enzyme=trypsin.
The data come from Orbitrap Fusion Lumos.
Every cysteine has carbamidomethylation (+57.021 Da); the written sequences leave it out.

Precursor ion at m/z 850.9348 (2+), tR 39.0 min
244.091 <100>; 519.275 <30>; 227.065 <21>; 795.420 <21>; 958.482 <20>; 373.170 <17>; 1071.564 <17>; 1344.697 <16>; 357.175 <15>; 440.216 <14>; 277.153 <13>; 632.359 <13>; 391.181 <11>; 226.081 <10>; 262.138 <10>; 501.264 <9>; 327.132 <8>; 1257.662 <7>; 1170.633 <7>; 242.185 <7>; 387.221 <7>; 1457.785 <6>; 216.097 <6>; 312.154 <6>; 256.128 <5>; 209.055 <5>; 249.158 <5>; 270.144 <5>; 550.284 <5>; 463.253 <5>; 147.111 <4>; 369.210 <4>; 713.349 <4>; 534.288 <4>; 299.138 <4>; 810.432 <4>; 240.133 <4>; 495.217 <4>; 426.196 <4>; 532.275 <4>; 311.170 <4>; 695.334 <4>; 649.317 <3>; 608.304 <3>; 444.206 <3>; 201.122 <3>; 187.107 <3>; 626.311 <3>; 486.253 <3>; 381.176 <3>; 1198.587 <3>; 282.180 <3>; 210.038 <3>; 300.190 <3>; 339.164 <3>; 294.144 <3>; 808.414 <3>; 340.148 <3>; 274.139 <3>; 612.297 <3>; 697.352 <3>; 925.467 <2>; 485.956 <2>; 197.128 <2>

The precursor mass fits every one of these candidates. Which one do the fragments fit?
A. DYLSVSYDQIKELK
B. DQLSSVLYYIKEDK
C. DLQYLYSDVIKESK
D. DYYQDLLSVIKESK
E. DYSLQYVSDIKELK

Candidate B, DQLSSVLYYIKEDK.

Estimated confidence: 0.99
Assignments: 147.111 is y1, 187.107 is int SV, 201.122 is int LS, 216.097 is a2, 226.081 is b2-H2O, 227.065 is b2-NH3, 242.185 is int IK, 244.091 is b2, 249.158 is int LY-CO, 256.128 is int SSV-H2O, 262.138 is y2, 274.139 is int SSV, 277.153 is int LY, 282.180 is int SVL-H2O, 299.138 is int YY-CO, 300.190 is int SVL, 327.132 is int YY, 339.164 is b3-H2O, 340.148 is b3-NH3, 357.175 is b3, 373.170 is y3-H2O, 387.221 is int LSSV, 391.181 is y3, 426.196 is b4-H2O, 440.216 is int LYY, 444.206 is b4, 463.253 is int SVLY, 486.253 is int IKED, 501.264 is y4-H2O, 519.275 is y4, 534.288 is int YIKE, 612.297 is b6-H2O, 632.359 is y5, 795.420 is y6, 958.482 is y7, 1071.564 is y8, 1170.633 is y9, 1257.662 is y10, 1344.697 is y11, 1457.785 is y12